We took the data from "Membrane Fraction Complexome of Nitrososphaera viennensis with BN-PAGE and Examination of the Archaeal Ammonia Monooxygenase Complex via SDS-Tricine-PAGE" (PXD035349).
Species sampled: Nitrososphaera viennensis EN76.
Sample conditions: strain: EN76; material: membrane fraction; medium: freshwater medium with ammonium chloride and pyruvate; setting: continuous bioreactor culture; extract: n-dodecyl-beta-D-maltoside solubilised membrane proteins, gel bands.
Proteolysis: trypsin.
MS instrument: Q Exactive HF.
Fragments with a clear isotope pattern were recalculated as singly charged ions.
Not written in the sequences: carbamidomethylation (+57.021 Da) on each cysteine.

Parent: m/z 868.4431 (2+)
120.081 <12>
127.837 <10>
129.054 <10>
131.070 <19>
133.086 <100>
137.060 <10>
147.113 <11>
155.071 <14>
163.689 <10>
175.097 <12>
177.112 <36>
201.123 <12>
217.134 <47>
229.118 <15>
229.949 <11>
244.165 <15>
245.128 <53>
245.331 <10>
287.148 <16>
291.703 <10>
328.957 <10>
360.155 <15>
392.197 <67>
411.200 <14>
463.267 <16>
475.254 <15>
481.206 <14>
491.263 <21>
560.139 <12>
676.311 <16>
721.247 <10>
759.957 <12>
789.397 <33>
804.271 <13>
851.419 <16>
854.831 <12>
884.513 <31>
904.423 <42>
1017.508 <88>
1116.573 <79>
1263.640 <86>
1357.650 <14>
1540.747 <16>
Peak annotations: 147.113 (y1 +K) | 244.165 (y2 +P) | 676.311 (y6) | 789.397 (y7 +L) | 904.423 (y8 +D) | 1017.508 (y9 +I) | 1116.573 (y10 +V) | 1263.640 (y11 +F) | 229.118 (b2 +ID) | 201.123 (a2) | 360.155 (int. DPF) | 392.197 (int. PFF) | 475.254 (int. FVID) | 491.263 (int. PFFV) | 120.081 (immonium F)
Proposed peptide: IDPFFVIDLSEDTPK
Match confidence: 99%
Competing matches: none in contention
Modified residues: none
Monoisotopic mass: 1734.8716 Da
Precursor mass error: +0.0 ppm
Share of listed intensity explained: 49%
Bond coverage: 9 of 14
Source protein: Beta propeller domain containing protein (NVIE_002220, A0A060HML7)
Protein positions: 545-559
Organism: Nitrososphaera viennensis
Neutral mass: 1734.872 Da
Stretches of unproven order: I1-D2, P3-F4, S10-T13